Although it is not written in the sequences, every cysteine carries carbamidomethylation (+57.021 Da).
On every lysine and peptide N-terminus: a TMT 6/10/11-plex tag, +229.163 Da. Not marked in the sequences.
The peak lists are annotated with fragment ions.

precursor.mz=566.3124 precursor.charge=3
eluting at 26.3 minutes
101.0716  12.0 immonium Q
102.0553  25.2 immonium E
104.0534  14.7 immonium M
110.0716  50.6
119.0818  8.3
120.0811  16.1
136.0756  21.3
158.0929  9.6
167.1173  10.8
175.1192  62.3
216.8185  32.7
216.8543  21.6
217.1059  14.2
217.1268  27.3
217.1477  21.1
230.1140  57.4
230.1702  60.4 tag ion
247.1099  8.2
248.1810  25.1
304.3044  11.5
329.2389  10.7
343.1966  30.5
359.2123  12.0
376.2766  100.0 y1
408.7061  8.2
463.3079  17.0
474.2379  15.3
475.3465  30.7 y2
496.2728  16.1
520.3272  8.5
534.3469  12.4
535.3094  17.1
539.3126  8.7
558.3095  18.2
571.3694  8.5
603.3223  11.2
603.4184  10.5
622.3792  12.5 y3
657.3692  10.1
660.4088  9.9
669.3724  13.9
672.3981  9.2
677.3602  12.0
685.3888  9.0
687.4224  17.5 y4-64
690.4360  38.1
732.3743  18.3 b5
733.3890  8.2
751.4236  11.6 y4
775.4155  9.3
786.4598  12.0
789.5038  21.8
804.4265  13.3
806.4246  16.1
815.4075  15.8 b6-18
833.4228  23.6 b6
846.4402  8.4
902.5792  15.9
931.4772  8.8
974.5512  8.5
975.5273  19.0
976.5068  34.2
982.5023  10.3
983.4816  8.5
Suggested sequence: STGQETIEM(ox)VK (almost certain)
Modified residues: oxidation on M9 | Intensity explained: 28% | From protein: Desmocollin 2 (Dsc2, D3ZJR7) | Organism: Rattus norvegicus | Neutral mass: 1695.915 Da

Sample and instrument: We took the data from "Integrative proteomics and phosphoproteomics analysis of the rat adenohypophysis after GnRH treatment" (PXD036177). Species: Rattus norvegicus. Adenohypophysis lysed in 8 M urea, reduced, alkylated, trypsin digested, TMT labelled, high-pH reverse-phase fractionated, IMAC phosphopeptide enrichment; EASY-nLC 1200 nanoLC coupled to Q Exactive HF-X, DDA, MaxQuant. Experimental condition: material: adenohypophysis; multiplexed conditions: negative control and GnRH (gonadorelin) treated. The peptides result from digestion with trypsin. Acquired with HCD fragmentation.